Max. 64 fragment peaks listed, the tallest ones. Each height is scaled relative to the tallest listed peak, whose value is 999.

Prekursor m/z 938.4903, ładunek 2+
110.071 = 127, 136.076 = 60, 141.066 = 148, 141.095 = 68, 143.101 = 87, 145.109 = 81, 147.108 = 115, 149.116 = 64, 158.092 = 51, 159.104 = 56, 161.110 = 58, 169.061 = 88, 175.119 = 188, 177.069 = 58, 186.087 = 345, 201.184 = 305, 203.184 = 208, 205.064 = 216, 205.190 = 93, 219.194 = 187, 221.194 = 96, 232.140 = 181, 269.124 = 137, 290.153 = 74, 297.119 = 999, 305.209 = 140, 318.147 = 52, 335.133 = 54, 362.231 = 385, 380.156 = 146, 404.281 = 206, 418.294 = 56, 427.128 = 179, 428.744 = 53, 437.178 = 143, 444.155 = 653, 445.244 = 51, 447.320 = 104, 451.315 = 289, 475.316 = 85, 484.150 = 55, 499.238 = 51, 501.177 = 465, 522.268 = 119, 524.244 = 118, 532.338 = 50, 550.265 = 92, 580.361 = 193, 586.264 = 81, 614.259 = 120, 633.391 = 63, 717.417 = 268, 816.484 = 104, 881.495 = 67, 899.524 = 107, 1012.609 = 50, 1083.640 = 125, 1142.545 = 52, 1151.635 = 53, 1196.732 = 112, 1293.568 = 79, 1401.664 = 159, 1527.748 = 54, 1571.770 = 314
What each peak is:
ion	m/z
Imm-Y	136.08
y1-NH3	158.09
y1	175.12
y2	232.14
cleaved tag	305.21
b1	362.23
a2	447.32
b2	475.32
y4	524.24
b3	532.34
b4	633.39
b6	881.50
y9	1142.55
y12	1401.66
Interpretation: [iTRAQ8plex]-GIGTTFLTQEYEGR
P(correct): 0.99
Also possible: -
Modified residues: an iTRAQ 8-plex tag on the N-terminus
Precursor error: -1.1 ppm
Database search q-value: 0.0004
Protein: PNPLA domain-containing protein (PTTT1_LOCUS16678, A0A8J9S353)
Position in protein: 217-230
Taxon: Phaeodactylum tricornutum
Order taken from the database: L7-E10, Y11-E12

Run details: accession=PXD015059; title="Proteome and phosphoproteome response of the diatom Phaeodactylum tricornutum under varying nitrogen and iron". The sample material stems from Phaeodactylum tricornutum. Protease: trypsin. Instrument used: LTQ Orbitrap Velos.